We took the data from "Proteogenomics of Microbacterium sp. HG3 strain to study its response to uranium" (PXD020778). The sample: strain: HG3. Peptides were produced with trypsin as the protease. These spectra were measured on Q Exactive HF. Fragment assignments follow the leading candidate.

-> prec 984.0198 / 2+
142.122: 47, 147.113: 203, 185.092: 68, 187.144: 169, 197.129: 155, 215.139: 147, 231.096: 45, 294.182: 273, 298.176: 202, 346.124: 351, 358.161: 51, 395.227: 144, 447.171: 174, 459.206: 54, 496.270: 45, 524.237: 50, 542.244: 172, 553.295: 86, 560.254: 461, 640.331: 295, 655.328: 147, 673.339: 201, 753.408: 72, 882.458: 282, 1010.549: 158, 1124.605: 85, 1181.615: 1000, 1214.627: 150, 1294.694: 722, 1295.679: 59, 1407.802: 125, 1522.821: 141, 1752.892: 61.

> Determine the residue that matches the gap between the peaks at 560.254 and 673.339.
Observed difference: 113.085. Matching residue: leucine or isoleucine (L/I). Residue mass: 113.084.

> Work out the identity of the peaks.
147.113 = y1, 294.182 = y2, 395.227 = y3, 496.270 = y4, 553.295 = y5, 640.331 = y6, 753.408 = y7, 882.458 = y8, 1010.549 = y9, 1124.605 = y10, 1181.615 = y11, 1294.694 = y12, 1407.802 = y13, 1522.821 = y14, 1752.892 = y16, 215.139 = b2, 560.254 = b5, 673.339 = b6, 1214.627 = b11, 197.129 = b2-H2O, 298.176 = b3-H2O, 542.244 = b5-H2O, 655.328 = b6-H2O, 187.144 = a2, 231.096 = int(TE), 346.124 = int(TED), 358.161 = int(EDI), 447.171 = int(TTED), 459.206 = int(TEDI)

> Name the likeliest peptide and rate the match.
  ITTEDIIGNKEISGTTFK 0.99

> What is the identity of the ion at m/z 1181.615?
m/z 1181.615 is y11: the last 11 residues (GNKEISGTTFK), charge 1+.

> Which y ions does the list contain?
y1, y2, y3, y4, y5, y6, y7, y8, y9, y10, y11, y12, y13, y14 and y16.

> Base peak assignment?
Ion y11 is the peak at m/z 1181.615: the last 11 residues (GNKEISGTTFK), charge 1+.